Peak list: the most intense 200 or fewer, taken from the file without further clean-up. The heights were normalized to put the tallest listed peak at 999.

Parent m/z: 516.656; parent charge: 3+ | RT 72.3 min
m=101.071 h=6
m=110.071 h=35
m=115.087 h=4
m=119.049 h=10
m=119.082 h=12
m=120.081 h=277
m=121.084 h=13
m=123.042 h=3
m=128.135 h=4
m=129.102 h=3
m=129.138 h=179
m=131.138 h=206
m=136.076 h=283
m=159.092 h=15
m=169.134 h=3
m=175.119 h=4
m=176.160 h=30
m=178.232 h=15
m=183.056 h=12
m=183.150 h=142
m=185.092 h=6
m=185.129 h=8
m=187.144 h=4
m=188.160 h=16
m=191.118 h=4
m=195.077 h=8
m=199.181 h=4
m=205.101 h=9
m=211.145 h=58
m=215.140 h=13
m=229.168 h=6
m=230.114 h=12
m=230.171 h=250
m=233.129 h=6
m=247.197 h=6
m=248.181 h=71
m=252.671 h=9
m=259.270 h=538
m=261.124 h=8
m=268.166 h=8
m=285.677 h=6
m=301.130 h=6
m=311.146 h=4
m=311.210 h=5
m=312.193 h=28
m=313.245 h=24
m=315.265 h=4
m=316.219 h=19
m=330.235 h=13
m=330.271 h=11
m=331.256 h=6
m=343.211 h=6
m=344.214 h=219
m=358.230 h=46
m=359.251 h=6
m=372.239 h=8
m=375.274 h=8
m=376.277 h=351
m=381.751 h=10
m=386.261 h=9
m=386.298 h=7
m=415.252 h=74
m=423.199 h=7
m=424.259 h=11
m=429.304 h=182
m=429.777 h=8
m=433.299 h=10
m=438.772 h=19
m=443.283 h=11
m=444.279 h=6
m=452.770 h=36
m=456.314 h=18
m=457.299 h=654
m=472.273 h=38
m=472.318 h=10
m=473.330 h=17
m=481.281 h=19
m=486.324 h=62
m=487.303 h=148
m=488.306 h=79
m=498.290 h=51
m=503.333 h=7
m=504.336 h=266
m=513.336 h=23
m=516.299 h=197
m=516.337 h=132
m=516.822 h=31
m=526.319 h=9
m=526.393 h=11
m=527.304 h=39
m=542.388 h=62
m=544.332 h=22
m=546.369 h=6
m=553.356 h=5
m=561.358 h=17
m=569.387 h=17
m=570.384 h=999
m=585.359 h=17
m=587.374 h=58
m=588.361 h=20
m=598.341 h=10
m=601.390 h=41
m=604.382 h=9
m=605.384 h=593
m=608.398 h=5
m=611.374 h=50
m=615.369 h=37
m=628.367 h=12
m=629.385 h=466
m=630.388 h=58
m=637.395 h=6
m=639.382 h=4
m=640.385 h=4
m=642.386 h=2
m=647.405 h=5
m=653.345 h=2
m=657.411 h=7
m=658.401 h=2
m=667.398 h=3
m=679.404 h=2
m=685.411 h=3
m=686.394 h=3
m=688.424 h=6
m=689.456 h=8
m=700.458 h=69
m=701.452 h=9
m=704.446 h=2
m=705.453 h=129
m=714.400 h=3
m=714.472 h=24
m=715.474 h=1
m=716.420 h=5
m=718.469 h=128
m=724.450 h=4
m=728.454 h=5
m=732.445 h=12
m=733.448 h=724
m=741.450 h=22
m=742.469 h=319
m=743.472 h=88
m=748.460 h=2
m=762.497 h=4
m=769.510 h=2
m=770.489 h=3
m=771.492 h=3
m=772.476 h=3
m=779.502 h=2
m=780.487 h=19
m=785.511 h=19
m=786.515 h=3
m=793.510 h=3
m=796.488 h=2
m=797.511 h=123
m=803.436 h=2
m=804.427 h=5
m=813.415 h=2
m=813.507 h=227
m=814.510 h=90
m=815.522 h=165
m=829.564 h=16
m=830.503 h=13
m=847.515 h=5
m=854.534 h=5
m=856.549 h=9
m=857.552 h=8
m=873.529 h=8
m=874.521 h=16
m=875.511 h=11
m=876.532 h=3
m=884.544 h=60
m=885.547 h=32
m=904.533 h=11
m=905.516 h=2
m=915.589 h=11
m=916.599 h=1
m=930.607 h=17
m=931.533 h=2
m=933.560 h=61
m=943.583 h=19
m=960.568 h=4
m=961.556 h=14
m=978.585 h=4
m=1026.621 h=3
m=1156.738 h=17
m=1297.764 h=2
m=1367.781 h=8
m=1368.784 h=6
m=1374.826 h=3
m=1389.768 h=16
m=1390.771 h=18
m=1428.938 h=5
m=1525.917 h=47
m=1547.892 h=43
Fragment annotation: 101.07 Q immonium | 128.14 tag reporter | 129.14 tag reporter | 131.14 tag reporter | 136.08 Y immonium | 183.15 int PL-CO | 187.14 int LT-CO | 211.15 int PL | 215.14 int LT | 230.11 int TQ | 230.17 intact tag | 233.13 int YP-CO | 252.67 y2++ | 261.12 int YP | 312.19 int PLT | 316.22 a1+ | 344.21 b1+ | 359.25 y1-NH3+ | 376.28 y1+ | 429.30 a2+ | 457.30 b2+ | 481.28 y6-NH3++ | 486.32 y2-H2O+ | 504.34 y2+ | 542.39 a3+ | 553.36 b3-NH3+ | 570.38 b3+ | 587.37 y3-H2O+ | 588.36 y3-NH3+ | 605.38 y3+ | 700.46 y4-H2O+ | 705.45 a4+ | 716.42 b4-NH3+ | 718.47 y4+ | 733.45 b4+ | 797.51 y5-H2O+ | 815.52 y5+ | 830.50 b5+ | 915.59 a6+ | 916.60 a6+ iso1 | 943.58 b6+ | 960.57 y6-H2O+ | 961.56 y6-NH3+ | 978.59 y6+ | 1026.62 b7-H2O+
Sequence: [TMT6plex]-NILYPLTQK[TMT6plex] [very high]
Modifications: a TMT 6/10/11-plex tag on the N-terminus and a TMT 6/10/11-plex tag on K9; Formula: C67[13C]8H124N14[15N]2O18; Calculated monoisotopic mass: 1546.9489 Da; Share of listed intensity explained: 58%; Bond coverage: 8 of 8; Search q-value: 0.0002; Protein: Long-chain-fatty-acid--CoA ligase (lcfA, P94547); Residues: 161-169; Species: Bacillus subtilis

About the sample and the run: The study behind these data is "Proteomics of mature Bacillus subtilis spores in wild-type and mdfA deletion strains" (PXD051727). Source organism: Bacillus subtilis PY79. The enzyme used for digestion was trypsin. Note that the instrument was Orbitrap Fusion.